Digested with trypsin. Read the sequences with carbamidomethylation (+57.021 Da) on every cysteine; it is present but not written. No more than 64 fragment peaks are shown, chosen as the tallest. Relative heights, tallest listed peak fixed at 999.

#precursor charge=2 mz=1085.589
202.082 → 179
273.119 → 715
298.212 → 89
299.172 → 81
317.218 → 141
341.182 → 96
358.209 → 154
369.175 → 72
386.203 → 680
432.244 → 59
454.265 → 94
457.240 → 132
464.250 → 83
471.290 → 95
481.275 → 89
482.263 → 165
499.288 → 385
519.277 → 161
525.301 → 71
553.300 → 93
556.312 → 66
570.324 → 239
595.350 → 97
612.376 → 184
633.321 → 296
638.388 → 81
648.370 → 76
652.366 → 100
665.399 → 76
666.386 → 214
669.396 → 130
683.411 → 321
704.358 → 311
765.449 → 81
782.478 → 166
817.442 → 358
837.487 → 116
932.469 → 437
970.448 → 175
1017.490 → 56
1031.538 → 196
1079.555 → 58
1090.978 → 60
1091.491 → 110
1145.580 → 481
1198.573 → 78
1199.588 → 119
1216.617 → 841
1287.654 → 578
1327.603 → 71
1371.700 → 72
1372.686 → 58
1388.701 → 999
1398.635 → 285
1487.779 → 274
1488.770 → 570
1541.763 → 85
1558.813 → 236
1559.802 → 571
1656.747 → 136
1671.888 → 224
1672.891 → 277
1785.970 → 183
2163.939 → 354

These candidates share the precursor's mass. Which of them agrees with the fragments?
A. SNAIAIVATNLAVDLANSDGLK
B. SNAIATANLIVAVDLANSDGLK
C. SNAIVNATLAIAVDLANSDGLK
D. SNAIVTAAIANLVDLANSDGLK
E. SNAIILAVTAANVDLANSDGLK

Answer: E
Ion types: b and y; matched: 14 for A, 12 for B, 11 for C, 11 for D and 22 for E.

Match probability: 99%
Fragment annotation: 317.218 is y3; 432.244 is y4; 519.277 is y5; 633.321 is y6; 704.358 is y7; 817.442 is y8; 932.469 is y9; 1031.538 is y10; 1145.580 is y11; 1216.617 is y12; 1287.654 is y13; 1388.701 is y14; 1487.779 is y15; 1558.813 is y16; 1671.888 is y17; 202.082 is b2; 273.119 is b3; 386.203 is b4; 499.288 is b5; 612.376 is b6; 683.411 is b7; 782.478 is b8; 1199.588 is y12-17; 369.175 is b4-17; 481.275 is b5-18; 482.263 is b5-17; 595.350 is b6-17; 665.399 is b7-18; 666.386 is b7-17; 765.449 is b8-17; 358.209 is a4; 471.290 is a5; 298.212 is int. AII; 299.172 is int. NAI; 1672.891 is y17 13C